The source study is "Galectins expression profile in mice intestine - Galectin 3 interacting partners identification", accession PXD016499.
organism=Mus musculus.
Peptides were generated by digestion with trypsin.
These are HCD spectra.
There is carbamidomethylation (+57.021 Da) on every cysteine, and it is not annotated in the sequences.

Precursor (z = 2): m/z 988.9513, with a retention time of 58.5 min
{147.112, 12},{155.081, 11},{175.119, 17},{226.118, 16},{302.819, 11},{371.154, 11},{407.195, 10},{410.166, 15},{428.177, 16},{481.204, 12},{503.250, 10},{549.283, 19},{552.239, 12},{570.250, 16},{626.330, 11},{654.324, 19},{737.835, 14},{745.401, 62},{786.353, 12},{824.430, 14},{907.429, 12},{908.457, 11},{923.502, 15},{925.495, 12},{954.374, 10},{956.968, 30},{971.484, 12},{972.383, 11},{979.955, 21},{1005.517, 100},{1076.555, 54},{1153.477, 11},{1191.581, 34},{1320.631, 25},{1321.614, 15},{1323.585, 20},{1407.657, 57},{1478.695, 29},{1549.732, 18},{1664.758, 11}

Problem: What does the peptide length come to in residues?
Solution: 19 residues in total.

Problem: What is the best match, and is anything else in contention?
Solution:
  GPASDAASEDAPYPVCTLR, 99%

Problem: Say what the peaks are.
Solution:
155.081 b2
175.119 y1
226.118 b3
371.154 int(PASD)
410.166 b5-18
428.177 b5
481.204 b6-18
549.283 y4
552.239 b7-18
570.250 b7
745.401 y6
908.457 y7
954.374 b11-18
972.383 b11
979.955 p-18^2+
1005.517 y8
1076.555 y9
1191.581 y10
1320.631 y11
1407.657 y12
1478.695 y13
1549.732 y14
1664.758 y15

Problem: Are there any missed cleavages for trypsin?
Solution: Zero.

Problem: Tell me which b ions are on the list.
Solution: b2, b3, b5, b7 and b11.

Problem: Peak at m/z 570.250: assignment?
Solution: What appears at m/z 570.250 is b7, namely the first 7 residues (GPASDAA), charge 1+.